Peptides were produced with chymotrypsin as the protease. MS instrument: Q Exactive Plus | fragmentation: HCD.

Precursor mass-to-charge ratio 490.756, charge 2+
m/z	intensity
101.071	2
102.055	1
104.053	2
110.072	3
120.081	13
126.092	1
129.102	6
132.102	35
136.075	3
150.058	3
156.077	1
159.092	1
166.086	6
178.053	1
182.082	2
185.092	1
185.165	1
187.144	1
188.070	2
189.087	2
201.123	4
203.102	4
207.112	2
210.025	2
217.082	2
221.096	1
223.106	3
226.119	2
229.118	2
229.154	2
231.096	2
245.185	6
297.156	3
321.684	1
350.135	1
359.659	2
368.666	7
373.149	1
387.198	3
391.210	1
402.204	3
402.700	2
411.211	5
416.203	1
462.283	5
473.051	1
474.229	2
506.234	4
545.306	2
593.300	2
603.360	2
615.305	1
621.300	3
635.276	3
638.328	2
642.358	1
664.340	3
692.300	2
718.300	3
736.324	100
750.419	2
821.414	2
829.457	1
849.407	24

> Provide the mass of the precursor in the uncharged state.
The value is 979.497 Da, the product of (m/z − 1.00728) and 2.

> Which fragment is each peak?
y1 = 132.10, y2 = 245.19, y6 = 750.42, b2 = 231.10, b3 = 387.20, b4 = 474.23, b5 = 621.30, b6 = 736.32, b6^2 = 368.67, b7 = 849.41, b6-H2O^2 = 359.66, b7-H2O^2 = 416.20, a2 = 203.10, a5 = 593.30, a7 = 821.41, internal DL-CO = 201.12, internal DL = 229.12, internal SFD = 350.14, internal RSF = 391.21, internal RSFD = 506.23, imm(E) = 102.06, imm(F) = 120.08

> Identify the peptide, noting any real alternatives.
TERSFDLL
Chance of being right: 99%

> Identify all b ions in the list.
b2, b3, b4, b5, b6 and b7.

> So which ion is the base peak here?
The identity of the m/z 736.324 peak is b6: the first 6 residues (TERSFD), charge 1+.

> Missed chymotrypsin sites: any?
2 altogether: after F5 and L7.

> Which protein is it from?
Calcyclin-binding protein (CACYBP, Q9HB71), residues 109 to 116.